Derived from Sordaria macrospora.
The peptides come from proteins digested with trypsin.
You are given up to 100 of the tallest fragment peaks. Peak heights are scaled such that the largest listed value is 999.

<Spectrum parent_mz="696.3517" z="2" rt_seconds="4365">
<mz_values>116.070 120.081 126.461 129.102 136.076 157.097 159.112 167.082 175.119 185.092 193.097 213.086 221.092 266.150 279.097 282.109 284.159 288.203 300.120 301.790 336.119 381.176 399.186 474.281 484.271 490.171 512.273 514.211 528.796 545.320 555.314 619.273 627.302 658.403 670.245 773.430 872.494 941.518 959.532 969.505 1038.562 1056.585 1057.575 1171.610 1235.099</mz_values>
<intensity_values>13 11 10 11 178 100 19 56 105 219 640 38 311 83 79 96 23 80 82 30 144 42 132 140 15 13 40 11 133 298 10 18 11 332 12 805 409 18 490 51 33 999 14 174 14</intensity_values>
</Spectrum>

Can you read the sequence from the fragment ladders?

Precursor: m/z 696.3517; charge: 2+; neutral mass: 1390.689 Da.

From the C-terminus, the y series, with water plus one proton (19.018) as its origin:
y1 175.119: +156.101 = R
y2 288.203: +113.084 = L/I
y3 474.281: +186.078 = W
y4 545.320: +71.039 = A
y5 658.403: +113.083 = L/I
y6 773.430: +115.027 = D
y7 872.494: +99.064 = V
y8 959.532: +87.038 = S
y9 1056.585: +97.053 = P
y10 1171.610: +115.025 = D
MH+ exceeds the last y ion by 220.09, corresponding to maybe G + Y; order not shown

b series, N-terminal residue first, counted from a proton (1.007):
b2 221.092: +220.085 = maybe G + Y; order not shown
b3 336.119: +115.027 = D
b(n) 619.273: +283.154 = unidentified residues

That gives <220.085>DPSVDLAWLR; these steps do not settle the rest. Each L may be isoleucine.

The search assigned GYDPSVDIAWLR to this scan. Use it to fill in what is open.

- GY: calculated 220.085, observed 220.085
Peptide mass: 1390.688 Da (calculated).

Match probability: 99%
Interpreted peaks: Imm-Y (136.076) | int. PS-CO (157.097) | int. PS-H2O (167.082) | y1 (175.119) | int. PS (185.092) | a2 (193.097) | int. DP (213.086) | b2 (221.092) | int. PSV-H2O (266.150) | int. YD (279.097) | int. DPS-H2O (282.109) | int. PSV (284.159) | y2 (288.203) | int. DPS (300.120) | b3 (336.119) | int. DPSV (399.186) | y3 (474.281) | int. PSVDI (512.273) | y9(2+) (528.796) | y4 (545.320) | b6 (619.273) | y5 (658.403) | y6 (773.430) | y7 (872.494) | y8-H2O (941.518) | y8 (959.532) | y9 (1056.585) | y10 (1171.610)